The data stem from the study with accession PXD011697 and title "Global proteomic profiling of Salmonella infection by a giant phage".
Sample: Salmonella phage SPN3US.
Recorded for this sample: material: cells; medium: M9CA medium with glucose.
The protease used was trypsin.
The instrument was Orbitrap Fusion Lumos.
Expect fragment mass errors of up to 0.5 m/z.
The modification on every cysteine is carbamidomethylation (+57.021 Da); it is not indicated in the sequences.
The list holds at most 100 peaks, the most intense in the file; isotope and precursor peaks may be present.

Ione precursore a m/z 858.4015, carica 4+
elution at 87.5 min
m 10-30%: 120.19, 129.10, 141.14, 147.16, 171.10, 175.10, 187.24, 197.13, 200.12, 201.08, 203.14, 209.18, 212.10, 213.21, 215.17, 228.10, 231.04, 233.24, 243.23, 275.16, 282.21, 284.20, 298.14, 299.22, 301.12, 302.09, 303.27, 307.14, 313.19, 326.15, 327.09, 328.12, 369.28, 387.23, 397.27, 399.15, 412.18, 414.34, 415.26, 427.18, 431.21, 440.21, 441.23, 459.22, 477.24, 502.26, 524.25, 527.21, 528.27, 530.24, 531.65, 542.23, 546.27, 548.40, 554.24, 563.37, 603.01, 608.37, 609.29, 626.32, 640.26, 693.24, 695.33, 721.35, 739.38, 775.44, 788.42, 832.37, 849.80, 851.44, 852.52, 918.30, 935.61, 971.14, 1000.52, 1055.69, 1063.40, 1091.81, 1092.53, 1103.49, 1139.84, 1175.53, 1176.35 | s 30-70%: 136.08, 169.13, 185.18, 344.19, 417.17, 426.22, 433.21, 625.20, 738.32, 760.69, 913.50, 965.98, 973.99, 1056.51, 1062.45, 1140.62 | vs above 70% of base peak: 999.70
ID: NPDVQALLN[+0.9840]DAPALGDYLDDDSREHFAGLCK (prob. 0.35) or NPDVQALLNDAPALGDYLDDDSR[+0.9840]EHFAGLCK (prob. 0.30) or N[+0.9840]PDVQALLNDAPALGDYLDDDSREHFAGLCK (prob. 0.10)
Neutral mass: 3429.577 Da
Fragment annotation, taking the likeliest candidate: 120.19 is imm(F), 129.10 is y1-H2O, 136.08 is imm(Y), 147.16 is y1, 212.10 is b2, 307.14 is y2, 327.09 is b3, 426.22 is b4, 459.22 is y4-H2O, 477.24 is y4, 530.24 is y5-H2O, 548.40 is y5, 554.24 is b5, 625.20 is b6, 626.32 is b6+i, 695.33 is y6, 721.35 is b7-NH3, 738.32 is b7, 739.38 is b7+i, 760.69 is y20³⁺, 832.37 is y7, 851.44 is b8, 913.50 is y15²⁺, 971.14 is y16²⁺, 999.70 is y17²⁺, 1175.53 is y21²⁺